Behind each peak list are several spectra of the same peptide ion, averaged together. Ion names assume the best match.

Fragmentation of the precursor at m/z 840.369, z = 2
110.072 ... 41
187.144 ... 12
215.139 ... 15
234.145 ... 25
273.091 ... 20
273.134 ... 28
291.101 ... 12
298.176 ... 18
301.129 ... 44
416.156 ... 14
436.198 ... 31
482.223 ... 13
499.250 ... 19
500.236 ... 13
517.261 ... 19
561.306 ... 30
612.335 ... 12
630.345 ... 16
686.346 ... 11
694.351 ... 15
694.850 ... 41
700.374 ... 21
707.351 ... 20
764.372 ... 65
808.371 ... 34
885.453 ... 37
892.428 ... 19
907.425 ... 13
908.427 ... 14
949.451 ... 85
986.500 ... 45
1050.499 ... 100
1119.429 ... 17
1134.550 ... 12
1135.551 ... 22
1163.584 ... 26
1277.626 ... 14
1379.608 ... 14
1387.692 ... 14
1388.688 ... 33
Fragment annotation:
y2 +SK: 234.145
y5 +PMV: 561.306
y12: 1379.608
b2 +HY: 301.129
b3 +D: 416.156
b9: 1119.429
a2: 273.134
precursor-CH4SO^2: 808.371
imm(H): 110.072
Best hit: HYDWNGAM(ox)QPMVSK (probable)
Chemical formula: C73H106N20O22S2
Intensity explained: 23%
Cleavages seen: 4 of 13
Taxon: Escherichia coli
Residues the ladder does not order: H1-Y2, W4-Q9, P10-V12, S13-K14

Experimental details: The sample comes from Escherichia coli. Fragmentation: HCD.